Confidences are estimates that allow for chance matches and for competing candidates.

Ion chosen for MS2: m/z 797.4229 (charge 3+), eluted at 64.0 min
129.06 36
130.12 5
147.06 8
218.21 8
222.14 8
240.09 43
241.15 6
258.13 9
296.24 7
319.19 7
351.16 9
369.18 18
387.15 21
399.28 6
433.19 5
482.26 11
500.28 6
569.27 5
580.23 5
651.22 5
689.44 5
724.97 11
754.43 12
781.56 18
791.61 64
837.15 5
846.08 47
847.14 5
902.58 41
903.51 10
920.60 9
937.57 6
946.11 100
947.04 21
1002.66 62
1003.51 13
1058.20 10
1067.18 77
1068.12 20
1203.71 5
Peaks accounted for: 147.06 -> y1; 218.21 -> y2; 319.19 -> y3; 433.19 -> y4; 580.23 -> y5; 651.22 -> y6; 689.44 -> y12^2+; 724.97 -> y13^2+; 781.56 -> y14^2+; 846.08 -> y15^2+; 902.58 -> y16^2+; 946.11 -> y17^2+; 1002.66 -> y18^2+; 1067.18 -> y19^2+; 754.43 -> y20^3+; 258.13 -> b2; 387.15 -> b3; 500.28 -> b4; 351.16 -> b6^2+; 129.06 -> y1-H2O; 837.15 -> y15-H2O^2+; 1058.20 -> y19-H2O^2+; 240.09 -> b2-H2O; 369.18 -> b3-H2O; 482.26 -> b4-H2O; 569.27 -> b5-H2O; 791.61 -> parent-H2O^3+
Leading candidate: EKELSIELANIRDEVAFNTAK, probability 0.99
PTMs: none
Molecular formula: C104H172N28O36
Calculated mass: 2389.2489 Da
Share of listed intensity explained: 84%
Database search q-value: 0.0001
Protein: Microtubule-associated tumor suppressor candidate 2 homolog (Mtus2, Q3UHD3)
Position in protein: 1031-1051
Order not shown by the fragments: N10-V15

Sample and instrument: The sample is from Mus musculus. The sample: strain: Swiss; material: brain synaptic membrane fraction; time: postnatal day 15; extract: co-immunoprecipitation, on-bead tryptic digest. The protease used was trypsin. Spectra were recorded on Orbitrap Fusion using HCD fragmentation. Fragment tolerance: 0.5 m/z.